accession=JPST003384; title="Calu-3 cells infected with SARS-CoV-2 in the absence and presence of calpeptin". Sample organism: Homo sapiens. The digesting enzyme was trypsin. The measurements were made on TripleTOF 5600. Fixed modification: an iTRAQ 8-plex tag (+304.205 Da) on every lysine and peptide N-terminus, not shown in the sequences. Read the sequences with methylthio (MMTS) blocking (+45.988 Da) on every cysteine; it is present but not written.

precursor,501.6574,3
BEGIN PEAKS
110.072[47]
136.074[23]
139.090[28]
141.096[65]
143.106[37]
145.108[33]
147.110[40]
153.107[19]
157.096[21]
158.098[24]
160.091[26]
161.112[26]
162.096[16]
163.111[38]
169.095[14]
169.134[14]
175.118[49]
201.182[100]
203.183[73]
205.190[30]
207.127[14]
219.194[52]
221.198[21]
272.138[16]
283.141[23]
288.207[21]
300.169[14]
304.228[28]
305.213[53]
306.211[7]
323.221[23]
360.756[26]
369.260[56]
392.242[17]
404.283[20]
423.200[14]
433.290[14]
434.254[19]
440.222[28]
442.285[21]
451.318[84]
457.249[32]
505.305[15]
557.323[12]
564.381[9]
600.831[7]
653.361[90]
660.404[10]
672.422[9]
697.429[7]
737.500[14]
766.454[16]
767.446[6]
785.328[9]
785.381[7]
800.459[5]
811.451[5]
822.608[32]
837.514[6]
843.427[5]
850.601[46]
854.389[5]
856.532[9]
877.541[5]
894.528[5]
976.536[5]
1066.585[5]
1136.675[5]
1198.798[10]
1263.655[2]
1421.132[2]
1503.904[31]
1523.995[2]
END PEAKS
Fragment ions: [(653.36, "y6+"), (369.26, "b1++"), (305.21, "whole tag"), (175.12, "y1+"), (850.60, "b2+"), (822.61, "a2+"), (457.25, "y4+"), (440.22, "y4-NH3+"), (283.14, "PAN internal"), (272.14, "y2-NH3+"), (766.45, "y7+"), (737.50, "b1+")]
Proposed peptide: KIPVPANR (fairly confident, 90%)
Formula: C54[13C]14H119N19[15N]2O16
Mass error: -3.3 ppm
Bond coverage: 4 of 7
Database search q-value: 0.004
Protein's organism: Homo sapiens
Measured neutral mass: 1501.950 Da
Stretches of unproven order: P3-V4, P5-N7